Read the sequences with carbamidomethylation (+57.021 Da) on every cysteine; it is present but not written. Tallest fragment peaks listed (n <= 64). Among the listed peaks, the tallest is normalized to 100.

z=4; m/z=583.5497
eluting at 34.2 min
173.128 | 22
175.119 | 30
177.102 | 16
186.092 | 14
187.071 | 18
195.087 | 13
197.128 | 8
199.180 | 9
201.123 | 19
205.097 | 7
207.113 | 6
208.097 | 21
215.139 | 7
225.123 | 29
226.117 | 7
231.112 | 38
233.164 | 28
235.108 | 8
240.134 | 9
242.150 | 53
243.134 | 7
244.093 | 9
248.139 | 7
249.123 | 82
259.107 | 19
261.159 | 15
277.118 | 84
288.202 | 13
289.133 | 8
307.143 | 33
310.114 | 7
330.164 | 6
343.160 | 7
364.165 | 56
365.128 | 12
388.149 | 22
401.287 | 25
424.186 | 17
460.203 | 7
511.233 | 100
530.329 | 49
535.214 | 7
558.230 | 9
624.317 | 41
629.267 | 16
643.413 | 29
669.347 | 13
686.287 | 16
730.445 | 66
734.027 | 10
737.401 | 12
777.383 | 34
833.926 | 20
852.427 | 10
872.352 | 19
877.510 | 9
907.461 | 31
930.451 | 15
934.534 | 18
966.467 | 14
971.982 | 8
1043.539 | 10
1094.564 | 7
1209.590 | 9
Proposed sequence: LQFEFLSEKDKNDLIFGCK (confidence 99%)
Chemical formula: C106H163N25O32S; Monoisotopic mass: 2330.1617 Da; Precursor error: +3.4 ppm; Explained intensity: 38%; Bonds covered: 15 of 18; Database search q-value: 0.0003; Observed mass: 2330.170 Da
Annotated peaks: b2-NH3 at 225.123, b2 at 242.150, y2-H2O at 289.133, y2 at 307.143, int LSE at 330.164, int NDL at 343.160, y3 at 364.165, int FGC at 365.128, int FEF at 424.186, int SEKD at 460.203, y4 at 511.233, y5 at 624.317, y11++ at 669.347, y6 at 737.401, y13++ at 777.383, y14++ at 833.926, y7 at 852.427, y15++ at 907.461, y8 at 966.467, y16++ at 971.982, y9 at 1094.564, y10 at 1209.590

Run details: Digestion of the proteins employed trypsin. Instrument: Q Exactive, HCD.